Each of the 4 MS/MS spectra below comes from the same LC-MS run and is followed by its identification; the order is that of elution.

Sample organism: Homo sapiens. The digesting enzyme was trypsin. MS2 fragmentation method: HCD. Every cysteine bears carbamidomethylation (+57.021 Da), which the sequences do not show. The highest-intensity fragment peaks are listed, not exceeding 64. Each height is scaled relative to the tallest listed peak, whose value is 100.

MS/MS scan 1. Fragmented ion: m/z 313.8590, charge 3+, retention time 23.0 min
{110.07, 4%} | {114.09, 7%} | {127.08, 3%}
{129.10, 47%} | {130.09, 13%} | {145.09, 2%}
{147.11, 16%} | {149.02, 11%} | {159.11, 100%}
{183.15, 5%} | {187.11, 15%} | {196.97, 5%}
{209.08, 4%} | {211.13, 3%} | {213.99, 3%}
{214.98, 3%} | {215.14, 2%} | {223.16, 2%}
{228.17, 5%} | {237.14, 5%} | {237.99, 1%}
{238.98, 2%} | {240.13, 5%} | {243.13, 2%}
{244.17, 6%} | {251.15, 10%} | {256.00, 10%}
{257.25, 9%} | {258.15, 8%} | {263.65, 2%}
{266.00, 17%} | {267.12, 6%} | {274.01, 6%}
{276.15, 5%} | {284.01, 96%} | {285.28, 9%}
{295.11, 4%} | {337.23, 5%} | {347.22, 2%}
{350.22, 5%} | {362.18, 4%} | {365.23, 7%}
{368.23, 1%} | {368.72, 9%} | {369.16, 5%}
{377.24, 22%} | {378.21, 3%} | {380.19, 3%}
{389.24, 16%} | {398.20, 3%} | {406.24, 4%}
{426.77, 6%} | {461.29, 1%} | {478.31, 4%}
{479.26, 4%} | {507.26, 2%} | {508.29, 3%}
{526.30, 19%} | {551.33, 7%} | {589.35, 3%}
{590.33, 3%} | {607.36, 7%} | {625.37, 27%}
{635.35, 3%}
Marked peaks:
* 147.11 = y1 +K
* 276.15 = y2 +E
* 389.24 = y3 +L
* 526.30 = y4 +H
* 263.65 = y4^2+
* 625.37 = y5 +V
* 377.24 = y6^2+ +K
* 426.77 = y7^2+ +V
* 187.11 = b2 +SV
* 551.33 = b5 +KVH
* 129.10 = y1-H2O
* 130.09 = y1-NH3
* 258.15 = y2-H2O
* 508.29 = y4-H2O
* 607.36 = y5-H2O
* 368.23 = y6-H2O^2+
* 368.72 = y6-NH3^2+
* 159.11 = a2
* 215.14 = int(LE-CO)
* 223.16 = int(HL-CO)
* 228.17 = int(VK)
* 237.14 = int(VH)
* 243.13 = int(LE)
* 251.15 = int(HL)
* 350.22 = int(VHL)
* 362.18 = int(HLE-H2O)
* 365.23 = int(KVH)
* 380.19 = int(HLE)
* 478.31 = int(KVHL)
* 479.26 = int(VHLE)
* 110.07 = Imm-H
Candidate sequences:
#1 SVKVHLEK, probability 99%
Species: Homo sapiens

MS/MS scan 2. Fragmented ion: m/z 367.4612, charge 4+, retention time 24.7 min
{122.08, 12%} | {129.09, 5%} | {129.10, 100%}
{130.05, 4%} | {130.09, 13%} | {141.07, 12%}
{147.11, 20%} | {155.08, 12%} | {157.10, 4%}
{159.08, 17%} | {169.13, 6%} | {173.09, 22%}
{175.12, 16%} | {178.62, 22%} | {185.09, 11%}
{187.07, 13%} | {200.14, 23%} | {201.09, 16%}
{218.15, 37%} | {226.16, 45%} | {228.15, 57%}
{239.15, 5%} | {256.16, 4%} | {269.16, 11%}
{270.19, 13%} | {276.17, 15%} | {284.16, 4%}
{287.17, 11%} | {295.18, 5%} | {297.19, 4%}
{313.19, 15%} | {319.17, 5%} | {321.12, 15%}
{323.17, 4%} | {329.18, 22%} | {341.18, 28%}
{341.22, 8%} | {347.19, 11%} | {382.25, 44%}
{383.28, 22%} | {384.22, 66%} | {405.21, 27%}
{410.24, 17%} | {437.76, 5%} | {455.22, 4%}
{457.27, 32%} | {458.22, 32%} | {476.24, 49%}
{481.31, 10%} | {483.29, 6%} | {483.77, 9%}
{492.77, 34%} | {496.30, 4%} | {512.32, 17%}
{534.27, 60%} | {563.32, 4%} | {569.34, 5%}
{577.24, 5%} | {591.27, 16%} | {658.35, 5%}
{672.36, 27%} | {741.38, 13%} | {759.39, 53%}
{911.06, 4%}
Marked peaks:
* 147.11 = y1 +K
* 218.15 = y2 +A
* 347.19 = y3 +E
* 476.24 = y4 +E
* 672.36 = y6 +PV
* 759.39 = y7 +S
* 492.77 = y9^2+ +PK
* 200.14 = b2 +AK
* 287.17 = b3 +S
* 384.22 = b4 +P
* 483.29 = b5 +V
* 496.30 = b10^2+
* 129.10 = y1-H2O
* 130.09 = y1-NH3
* 329.18 = y3-H2O
* 458.22 = y4-H2O
* 741.38 = y7-H2O
* 483.77 = y9-H2O^2+
* 269.16 = b3-H2O
* 563.32 = b6-NH3
* 437.76 = b9-H2O^2+
* 284.16 = int(SPV)
* 295.18 = int(KSP-H2O)
* 313.19 = int(KSP)
* 410.24 = int(PKSP)
* 455.22 = int(PVEE)
Candidate sequences:
#1 AKSPVPKSPVEEAK, probability 99%
Species: Homo sapiens

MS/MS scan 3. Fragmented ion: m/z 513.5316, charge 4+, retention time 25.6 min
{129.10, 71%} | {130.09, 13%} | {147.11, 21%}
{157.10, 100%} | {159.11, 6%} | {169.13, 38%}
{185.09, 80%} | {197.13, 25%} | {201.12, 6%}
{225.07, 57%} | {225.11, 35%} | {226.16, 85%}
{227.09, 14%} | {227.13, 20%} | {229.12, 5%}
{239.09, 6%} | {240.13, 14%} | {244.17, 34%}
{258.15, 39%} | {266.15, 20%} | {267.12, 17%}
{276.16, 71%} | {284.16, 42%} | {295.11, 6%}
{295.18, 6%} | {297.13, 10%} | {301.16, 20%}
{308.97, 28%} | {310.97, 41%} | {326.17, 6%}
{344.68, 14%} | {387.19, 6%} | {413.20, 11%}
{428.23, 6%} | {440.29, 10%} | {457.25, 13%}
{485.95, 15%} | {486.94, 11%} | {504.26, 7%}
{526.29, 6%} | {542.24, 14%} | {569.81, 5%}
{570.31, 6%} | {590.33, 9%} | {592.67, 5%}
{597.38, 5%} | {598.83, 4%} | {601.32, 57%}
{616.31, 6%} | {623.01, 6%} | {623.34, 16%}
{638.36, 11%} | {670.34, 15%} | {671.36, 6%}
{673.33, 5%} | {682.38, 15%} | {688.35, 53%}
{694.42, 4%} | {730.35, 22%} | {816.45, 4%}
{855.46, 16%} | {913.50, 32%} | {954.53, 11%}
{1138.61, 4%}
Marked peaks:
* 147.11 = y1 +K
* 276.16 = y2 +E
* 504.26 = y4 +VE
* 601.32 = y5 +P
* 301.16 = y5^2+
* 688.35 = y6 +S
* 344.68 = y6^2+
* 816.45 = y7 +K
* 913.50 = y8 +P
* 457.25 = y8^2+
* 598.83 = y11^2+ +SPV
* 623.01 = y17^3+
* 185.09 = b2 +SP
* 284.16 = b3 +V
* 413.20 = b4 +E
* 542.24 = b5 +E
* 670.34 = b6 +K
* 855.46 = b8 +GK
* 428.23 = b8^2+
* 1138.61 = b11 +SPV
* 569.81 = b11^2+
* 682.38 = b13^2+ +PK
* 129.10 = y1-H2O
* 130.09 = y1-NH3
* 258.15 = y2-H2O
* 387.19 = y3-H2O
* 266.15 = b3-H2O
* 157.10 = a2
* 169.13 = int(PV-CO)
* 197.13 = int(PV)
* 201.12 = int(VE-CO)
* 226.16 = int(PK)
* 229.12 = int(VE)
* 326.17 = int(PVE)
* 638.36 = int(PKSPVE)
* 570.31 = b11^2+ 13C
Candidate sequences:
#1 SPVEEKGKSPVPKSPVEEK, probability 98%
Species: Homo sapiens

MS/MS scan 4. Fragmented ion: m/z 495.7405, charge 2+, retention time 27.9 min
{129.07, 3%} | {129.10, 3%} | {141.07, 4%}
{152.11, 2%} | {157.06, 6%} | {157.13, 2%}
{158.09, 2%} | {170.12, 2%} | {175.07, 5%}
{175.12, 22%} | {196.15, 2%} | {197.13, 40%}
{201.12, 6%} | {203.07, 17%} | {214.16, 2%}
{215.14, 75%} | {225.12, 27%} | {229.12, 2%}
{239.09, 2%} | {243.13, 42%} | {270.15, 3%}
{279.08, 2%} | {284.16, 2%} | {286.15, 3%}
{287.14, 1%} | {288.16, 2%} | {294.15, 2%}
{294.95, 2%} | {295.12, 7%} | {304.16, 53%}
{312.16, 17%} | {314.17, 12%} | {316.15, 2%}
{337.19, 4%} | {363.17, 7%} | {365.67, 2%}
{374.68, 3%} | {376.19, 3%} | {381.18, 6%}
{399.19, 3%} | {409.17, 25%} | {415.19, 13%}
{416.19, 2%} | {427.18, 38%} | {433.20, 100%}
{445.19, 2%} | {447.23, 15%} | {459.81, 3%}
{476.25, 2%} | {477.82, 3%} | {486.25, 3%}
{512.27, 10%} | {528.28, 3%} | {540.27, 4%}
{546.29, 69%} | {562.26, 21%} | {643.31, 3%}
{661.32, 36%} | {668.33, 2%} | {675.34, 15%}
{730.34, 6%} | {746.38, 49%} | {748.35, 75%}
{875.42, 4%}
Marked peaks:
* 175.12 = y1 +R
* 304.16 = y2 +E
* 433.20 = y3 +E
* 546.29 = y4 +I
* 661.32 = y5 +D
* 748.35 = y6 +S
* 374.68 = y6^2+
* 243.13 = b2 +Q(deam)L
* 445.19 = b4 +SD
* 158.09 = y1-NH3
* 286.15 = y2-H2O
* 287.14 = y2-NH3
* 415.19 = y3-H2O
* 528.28 = y4-H2O
* 643.31 = y5-H2O
* 730.34 = y6-H2O
* 365.67 = y6-H2O^2+
* 225.12 = b2-H2O
* 312.16 = b3-H2O
* 427.18 = b4-H2O
* 540.27 = b5-H2O
* 215.14 = a2
* 175.07 = int(SD-CO)
* 201.12 = int(LS)
* 203.07 = int(SD)
* 229.12 = int(DI)
* 316.15 = int(LSD)
Candidate sequences:
#1 Q(deam)LSDIEER, probability 99%
Species: Homo sapiens